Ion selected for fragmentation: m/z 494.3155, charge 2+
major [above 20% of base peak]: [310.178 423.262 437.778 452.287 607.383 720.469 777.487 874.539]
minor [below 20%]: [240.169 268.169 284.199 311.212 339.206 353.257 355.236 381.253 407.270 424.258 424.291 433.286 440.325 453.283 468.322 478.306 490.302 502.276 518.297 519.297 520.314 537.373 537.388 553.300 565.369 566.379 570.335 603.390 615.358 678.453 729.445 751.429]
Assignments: 777.487 (y7+); 437.778 (y8++); 607.383 (y5+); 874.539 (y8+); 452.287 (internal PGILA); 423.262 (y3+); 310.178 (y2+); 720.469 (y6+); 565.369 (b6+); 355.236 (internal GILA); 381.253 (b4+); 268.169 (b3+); 240.169 (a3+); 353.257 (a4+); 284.199 (internal GIL); 678.453 (b7+)
Candidate sequences: {"LPGILALYK": 0.99}
PTMs: none; Cleavages seen: 6 of 8; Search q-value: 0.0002; Organism: Homo sapiens; Observed mass: 986.616 Da; Specificity: one end was not made by the enzyme; Residues the ladder does not order: L5-A6, Y8-K9

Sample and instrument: Taxonomy: Homo sapiens. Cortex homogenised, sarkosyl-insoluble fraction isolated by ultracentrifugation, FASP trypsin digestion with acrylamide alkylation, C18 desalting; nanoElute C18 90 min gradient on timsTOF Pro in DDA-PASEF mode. The sample: material: cerebral cortex; clinical group: Alzheimer disease; extract: sarkosyl-insoluble fraction. Protease for the digest: trypsin. These spectra were measured on timsTOF Pro.